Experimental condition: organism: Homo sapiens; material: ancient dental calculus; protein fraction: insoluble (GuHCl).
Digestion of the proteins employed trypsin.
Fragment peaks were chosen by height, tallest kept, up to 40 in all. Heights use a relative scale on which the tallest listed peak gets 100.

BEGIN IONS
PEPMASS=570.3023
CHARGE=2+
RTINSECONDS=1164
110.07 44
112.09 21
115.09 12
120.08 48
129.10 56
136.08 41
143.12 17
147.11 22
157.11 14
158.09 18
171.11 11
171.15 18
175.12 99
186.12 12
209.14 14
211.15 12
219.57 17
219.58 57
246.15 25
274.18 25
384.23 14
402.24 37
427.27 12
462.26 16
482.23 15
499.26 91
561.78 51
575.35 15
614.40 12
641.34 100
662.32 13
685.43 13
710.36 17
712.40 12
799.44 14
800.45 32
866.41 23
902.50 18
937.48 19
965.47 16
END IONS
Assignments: 641.34 = y5; 175.12 = y1; 499.26 = b4; 561.78 = p-NH3++; 120.08 = imm(F); 136.08 = imm(Y); 274.18 = y2; 866.41 = b7; 112.09 = imm(R-NH3); 937.48 = a8; 158.09 = y1-NH3; 965.47 = b8; 482.23 = b4-NH3; 157.11 = y1-H2O; 384.23 = b3; 662.32 = b5
Putative peptide: RVQN[Deamidated]YFGVR
Estimated probability: 99%
Calculated monoisotopic mass: 1138.5883 Da | Precursor error: +1.5 ppm | Matched intensity: 54% | Bond coverage: 5 of 8 | Precursor neutral mass: 1138.590 Da | Stretches of unproven order: R1-Q3, F6-G7